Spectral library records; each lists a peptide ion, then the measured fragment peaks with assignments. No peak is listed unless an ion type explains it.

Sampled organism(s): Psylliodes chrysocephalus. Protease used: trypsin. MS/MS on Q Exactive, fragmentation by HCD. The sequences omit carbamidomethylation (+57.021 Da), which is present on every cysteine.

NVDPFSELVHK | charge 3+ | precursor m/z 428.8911
102.055 0.124 (imm. E)
110.072 0.149 (imm. H)
120.081 0.975 (imm. F)
129.102 0.158 (y1-H2O)
130.086 0.115 (y1-NH3)
147.113 0.271 (y1)
185.092 0.243 (internal DP-CO)
186.124 1.000 (a2)
187.107 0.053 (internal VD-CO)
197.092 0.055 (b2-NH3)
213.087 0.195 (internal DP)
214.119 0.257 (b2)
215.102 0.056 (internal VD)
217.134 0.274 (internal PF-CO)
237.135 0.112 (internal VH)
245.128 0.141 (internal PF)
248.665 0.093 (y4++)
266.161 0.168 (y2-H2O)
284.172 0.432 (y2)
304.180 0.047 (y5-H2O++)
319.511 0.047 (y8+++)
329.145 0.071 (b3)
332.161 0.063 (internal PFS)
350.218 0.062 (internal LVH)
356.703 0.088 (y6++)
360.152 0.066 (internal DPF)
383.240 0.207 (y3)
426.196 0.057 (b4)
461.199 0.024 (internal PFSE)
469.757 0.128 (y8-H2O++)
478.764 0.803 (y8++)
496.325 0.181 (y4)
527.271 0.045 (y9-H2O++)
536.277 0.210 (y9++)
574.283 0.026 (internal PFSEL)
607.354 0.040 (y5-H2O)
625.368 0.117 (y5)
694.387 0.065 (y6-H2O)
712.400 0.438 (y6)
841.455 0.044 (y7-H2O)
859.467 0.233 (y7)
Confidence: almost certain

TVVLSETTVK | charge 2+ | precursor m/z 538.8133
84.045 0.044 (imm. E-H2O)
84.081 0.177 (imm. K-NH3)
86.097 0.581 (imm. L/I)
102.056 0.043 (imm. E)
129.102 0.529 (y1-H2O)
130.086 0.143 (y1-NH3)
147.113 0.334 (y1)
173.128 1.000 (a2)
183.113 0.046 (b2-H2O)
201.123 0.663 (b2)
300.192 0.145 (b3)
347.229 0.043 (y3)
448.275 0.047 (y4)
664.351 0.241 (y6)
777.435 0.231 (y7)
859.474 0.042 (y8-NH3)
876.504 0.338 (y8)
Confidence: almost certain

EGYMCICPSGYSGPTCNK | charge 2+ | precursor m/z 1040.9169
187.072 0.043 (b2)
246.127 0.083 (internal CI-CO)
261.155 0.062 (y2)
274.122 0.097 (internal CI)
292.078 0.081 (internal MC)
332.122 0.080 (b3-H2O)
350.135 0.313 (b3)
421.188 0.071 (y3)
434.152 0.038 (internal CIC)
455.139 0.031 (internal YMC)
463.163 0.151 (b4-H2O)
481.175 0.082 (b4)
613.211 0.043 (a5)
619.284 0.125 (y5)
623.201 0.098 (b5-H2O)
641.210 0.106 (b5)
664.276 0.041 (y12++)
676.306 0.217 (y6)
726.294 0.039 (a6)
736.274 0.028 (b6-H2O)
754.297 0.077 (b6)
763.342 0.218 (y7)
914.331 0.030 (b7)
926.407 0.094 (y8)
983.418 0.124 (y9)
1070.469 0.088 (y10)
1149.506 0.037 (y11-H2O)
1150.505 0.043 (y11-NH3)
1167.509 1.000 (y11)
1309.552 0.028 (y12-H2O)
1310.534 0.095 (y12-NH3)
1327.542 0.682 (y12)
1440.637 0.194 (y13)
1600.656 0.156 (y14)
1731.715 0.022 (y15)
Confidence: almost certain

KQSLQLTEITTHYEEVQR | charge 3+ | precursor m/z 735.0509
175.119 0.383 (y1)
187.144 0.079 (internal LT-CO)
201.124 0.074 (internal SL)
215.138 0.237 (internal LT)
239.150 0.322 (b2-H2O)
240.135 0.368 (b2-NH3)
242.150 0.419 (internal LQ)
243.133 0.104 (internal EI)
257.161 0.163 (b2)
303.178 0.095 (y2)
329.183 0.297 (internal QSL)
343.199 0.060 (internal QLT)
344.192 0.072 (b3)
402.244 0.224 (y3)
480.731 0.513 (y7++)
581.781 0.084 (y9++)
585.329 0.067 (b5)
613.332 0.095 (b11-H2O++)
638.319 0.205 (y10++)
660.333 0.466 (y5)
681.867 0.080 (b12-H2O++)
682.374 0.095 (b12-NH3++)
698.412 0.063 (b6)
702.838 0.183 (y11++)
729.046 0.362 (p-H2O+++)
729.378 0.844 (p-NH3+++)
753.368 0.353 (y12++)
772.407 0.070 (b13++)
799.468 0.061 (b7)
809.906 0.357 (y13++)
823.394 0.944 (y6)
865.424 0.185 (y14-NH3++)
873.930 0.178 (y14++)
874.427 0.246 (y14++ isotope)
928.500 0.280 (b8)
930.480 0.223 (y15++)
950.978 0.058 (b16++)
960.449 0.478 (y7)
965.483 0.088 (y16-NH3++)
973.996 1.000 (y16++)
1015.004 0.071 (b17++)
1029.012 0.058 (y17-H2O++)
1029.514 0.315 (y17-NH3++)
1038.023 0.365 (y17++)
1041.596 0.077 (b9)
1061.500 0.296 (y8)
1142.641 0.061 (b10)
1162.550 0.383 (y9)
1275.627 0.101 (y10)
1505.708 0.169 (y12)
1618.787 0.059 (y13)
Confidence: almost certain

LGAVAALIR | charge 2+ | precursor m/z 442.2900
72.081 0.159 (imm. V)
86.097 1.000 (imm. L/I)
101.071 0.010 (internal GA-CO)
129.066 0.017 (internal GA)
143.118 0.359 (a2)
158.092 0.017 (y1-NH3)
171.113 0.705 (b2)
175.119 0.130 (y1)
228.134 0.079 (internal GAV)
242.150 0.598 (b3)
256.166 0.019 (internal AAL)
271.176 0.041 (y2-NH3)
288.202 0.048 (y2)
299.171 0.045 (internal GAVA)
313.186 0.037 (internal AVAA)
313.224 0.155 (a4)
321.718 0.016 (y6++)
341.216 0.040 (b4)
384.261 0.025 (y3-NH3)
401.288 0.067 (y3)
472.324 0.234 (y4)
543.361 0.664 (y5)
642.429 0.180 (y6)
713.465 0.103 (y7)
770.489 0.177 (y8)
Confidence: almost certain

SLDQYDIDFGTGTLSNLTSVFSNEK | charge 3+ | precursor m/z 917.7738
201.123 0.362 (b2)
202.083 0.105 (internal SN)
216.097 0.055 (internal GTG)
229.118 0.065 (internal LD)
235.107 0.057 (internal FS)
244.093 0.310 (internal DQ)
258.144 0.049 (y2-H2O)
276.155 0.078 (y2)
315.166 0.064 (internal LSN)
316.150 0.180 (b3)
344.143 0.062 (internal DID)
373.171 0.068 (y3-NH3)
390.197 0.199 (y3)
407.156 0.096 (internal DQY)
416.211 0.057 (a4)
444.209 0.236 (b4)
477.229 0.450 (y4)
507.207 0.047 (internal YDID)
522.180 0.127 (internal DQYD)
579.274 0.076 (a5)
589.260 0.074 (b5-H2O)
590.244 0.073 (b5-NH3)
607.270 0.246 (b5)
624.298 0.664 (y5)
704.283 0.117 (b6-H2O)
705.275 0.047 (b6-NH3)
722.297 0.219 (b6)
807.383 0.067 (a7)
810.398 0.673 (y7)
817.372 0.086 (b7-H2O)
818.361 0.055 (b7-NH3)
835.385 0.193 (b7)
893.431 0.097 (y8-H2O)
894.419 0.059 (y8-NH3)
911.446 1.000 (y8)
950.410 0.146 (b8)
1006.492 0.110 (y19-H2O++)
1024.530 0.298 (y9)
1079.476 0.052 (b9-H2O)
1097.480 0.087 (b9)
1121.538 0.050 (y10-NH3)
1138.572 0.315 (y10)
1154.492 0.046 (b10)
1207.596 0.051 (y11-H2O)
1208.581 0.130 (y11-NH3)
1225.605 0.618 (y11)
1321.653 0.050 (y12-NH3)
1338.686 0.155 (y12)
1395.607 0.080 (b13-H2O)
1439.730 0.047 (y13)
1496.766 0.078 (y14)
Confidence: almost certain